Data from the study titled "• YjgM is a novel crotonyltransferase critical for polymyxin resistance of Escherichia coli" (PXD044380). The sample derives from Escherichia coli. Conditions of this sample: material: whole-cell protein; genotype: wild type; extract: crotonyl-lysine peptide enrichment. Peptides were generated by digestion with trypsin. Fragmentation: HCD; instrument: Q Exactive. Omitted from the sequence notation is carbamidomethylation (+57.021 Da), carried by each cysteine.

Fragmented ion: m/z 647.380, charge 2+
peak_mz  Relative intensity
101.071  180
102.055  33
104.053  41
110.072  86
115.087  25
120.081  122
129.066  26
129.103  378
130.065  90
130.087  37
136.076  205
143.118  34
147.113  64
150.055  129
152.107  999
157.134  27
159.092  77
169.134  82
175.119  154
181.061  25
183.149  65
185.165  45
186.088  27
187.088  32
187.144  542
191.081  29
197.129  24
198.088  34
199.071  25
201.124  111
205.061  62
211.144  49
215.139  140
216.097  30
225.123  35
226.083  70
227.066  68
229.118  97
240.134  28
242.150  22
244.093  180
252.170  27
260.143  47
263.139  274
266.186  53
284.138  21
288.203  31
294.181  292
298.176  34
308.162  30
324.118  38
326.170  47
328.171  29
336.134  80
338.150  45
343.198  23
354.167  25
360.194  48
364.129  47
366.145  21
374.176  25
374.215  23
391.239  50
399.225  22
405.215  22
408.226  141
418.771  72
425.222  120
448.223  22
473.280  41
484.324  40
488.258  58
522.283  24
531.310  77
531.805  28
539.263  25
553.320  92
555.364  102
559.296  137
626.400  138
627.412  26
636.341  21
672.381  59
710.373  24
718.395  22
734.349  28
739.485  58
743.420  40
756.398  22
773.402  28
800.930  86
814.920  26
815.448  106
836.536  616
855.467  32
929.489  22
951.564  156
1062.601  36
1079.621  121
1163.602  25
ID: TIQDPLAAK[Crotonyl]LR
ID confidence: 0.99
PTMs: crotonylation on K9; Theoretical neutral mass: 1292.7452 Da; Intensity explained: 30%; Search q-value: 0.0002; Taxon: Escherichia coli; Observed mass: 1292.745 Da
Peak assignments:
- 101.071: immonium Q
- 175.119: y1
- 187.144: a2
- 197.129: b2-H2O
- 215.139: b2
- 288.203: y2
- 326.170: b3-NH3
- 343.198: b3
- 418.771: y7++
- 484.324: y3
- 531.310: y9-H2O++
- 531.805: y9-NH3++
- 555.364: y4
- 626.400: y5
- 739.485: y6
- 836.536: y7
- 951.564: y8
- 1062.601: y9-NH3
- 1079.621: y9